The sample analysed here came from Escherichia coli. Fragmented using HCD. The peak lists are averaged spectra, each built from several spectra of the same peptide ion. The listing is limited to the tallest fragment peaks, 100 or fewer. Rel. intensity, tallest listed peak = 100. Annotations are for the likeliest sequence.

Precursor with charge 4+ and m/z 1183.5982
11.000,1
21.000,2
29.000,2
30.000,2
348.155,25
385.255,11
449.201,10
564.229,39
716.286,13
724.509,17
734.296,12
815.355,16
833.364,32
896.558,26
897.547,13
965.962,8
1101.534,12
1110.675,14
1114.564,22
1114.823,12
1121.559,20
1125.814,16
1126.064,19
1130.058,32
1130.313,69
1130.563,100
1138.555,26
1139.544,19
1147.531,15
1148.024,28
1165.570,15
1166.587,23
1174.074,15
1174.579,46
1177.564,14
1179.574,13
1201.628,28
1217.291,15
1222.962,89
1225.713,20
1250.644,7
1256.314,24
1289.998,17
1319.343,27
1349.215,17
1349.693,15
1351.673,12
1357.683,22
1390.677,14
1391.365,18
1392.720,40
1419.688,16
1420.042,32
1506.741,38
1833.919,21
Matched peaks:
- y3+ +LPR, 385.255
- y6+ +III, 724.509
- y8+ +GD, 896.558
- y10+ +TI, 1110.675
- y11+ +D, 1225.713
- y23++, 1349.215
- y34+++, 1256.314
- y35+++ +T, 1289.998
- y39+++, 1420.042
- y41+++ +PY, 1506.741
- y41++++, 1130.313
- y8+ isotope, 897.547
- y41++++ isotope, 1130.563
Top candidate: NVPYSTDSTVPSASASELIDHALQM(+15.99)N(+0.98)KFEVEKDTIGDIIILPR
Confidence: very low
Also possible: N(+0.98)VPYSTDSTVPSASASELIDHALQM(+15.99)NKFEVEKDTIGDIIILPR, very low